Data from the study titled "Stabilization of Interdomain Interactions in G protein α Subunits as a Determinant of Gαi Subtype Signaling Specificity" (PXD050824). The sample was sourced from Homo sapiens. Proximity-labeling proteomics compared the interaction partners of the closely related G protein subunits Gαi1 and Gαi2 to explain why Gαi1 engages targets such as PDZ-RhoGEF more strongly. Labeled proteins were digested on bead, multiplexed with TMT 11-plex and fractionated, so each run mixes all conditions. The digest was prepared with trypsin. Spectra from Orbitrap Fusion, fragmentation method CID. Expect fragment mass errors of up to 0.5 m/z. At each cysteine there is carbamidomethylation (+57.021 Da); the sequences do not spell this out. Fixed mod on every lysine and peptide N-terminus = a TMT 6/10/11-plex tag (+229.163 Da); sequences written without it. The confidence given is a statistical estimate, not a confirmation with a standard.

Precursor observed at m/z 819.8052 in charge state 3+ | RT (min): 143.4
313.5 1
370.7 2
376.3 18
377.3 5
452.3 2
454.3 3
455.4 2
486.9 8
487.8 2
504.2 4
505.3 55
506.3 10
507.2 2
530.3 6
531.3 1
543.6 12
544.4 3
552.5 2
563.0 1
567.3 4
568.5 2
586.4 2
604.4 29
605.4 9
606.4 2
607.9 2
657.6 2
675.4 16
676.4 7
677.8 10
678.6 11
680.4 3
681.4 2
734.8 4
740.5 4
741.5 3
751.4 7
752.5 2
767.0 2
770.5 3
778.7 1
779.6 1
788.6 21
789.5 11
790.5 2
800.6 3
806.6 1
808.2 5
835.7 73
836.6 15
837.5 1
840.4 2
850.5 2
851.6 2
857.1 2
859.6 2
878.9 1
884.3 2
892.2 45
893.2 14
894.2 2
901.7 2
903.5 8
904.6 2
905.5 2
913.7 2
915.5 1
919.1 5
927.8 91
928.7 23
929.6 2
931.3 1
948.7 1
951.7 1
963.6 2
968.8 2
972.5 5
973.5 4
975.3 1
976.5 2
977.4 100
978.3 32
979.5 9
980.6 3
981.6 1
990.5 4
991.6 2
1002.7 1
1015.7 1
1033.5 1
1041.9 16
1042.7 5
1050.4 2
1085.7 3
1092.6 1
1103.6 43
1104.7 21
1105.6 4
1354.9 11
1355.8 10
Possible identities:
* GDQPLYSIPIENILAVEK (very high)
PTMs: only the fixed ones
Calculated monoisotopic mass: 2456.3932 Da
Intensity explained: 71%
Backbone bonds with an ion: 10 of 17
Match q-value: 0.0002
Source protein: Ras GTPase-activating protein 3 (RASA3, Q14644)
Position in protein: 617-634
Protein's organism: Homo sapiens
Observed mass: 2456.394 Da
Order not shown by the fragments: G1-Q3, P4-L5, P9-I13
Labelled peaks: 977.4 [b16++] | 927.8 [b15++] | 835.7 [b13++] | 505.3 [y2] | 892.2 [b14++] | 1103.6 [b8] | 604.4 [y3] | 1104.7 [b8 M+1] | 788.6 [y5] | 376.3 [y1] | 1041.9 [b17++] | 675.4 [y4] | 789.5 [y5 M+1] | 1354.9 [y10] | 506.3 [y2 M+1] | 677.8 [y10++] | 1355.8 [y10 M+1] | 605.4 [y3 M+1] | 903.5 [b6] | 676.4 [y4 M+1] | 530.3 [b3] | 972.5 [b7-H2O] | 377.3 [y1 M+1] | 990.5 [b7] | 740.5 [b5] | 1085.7 [b8-H2O] | 904.6 [b6 M+1] | 859.6 [y13++] | 991.6 [b7 M+1] | 531.3 [b3 M+1]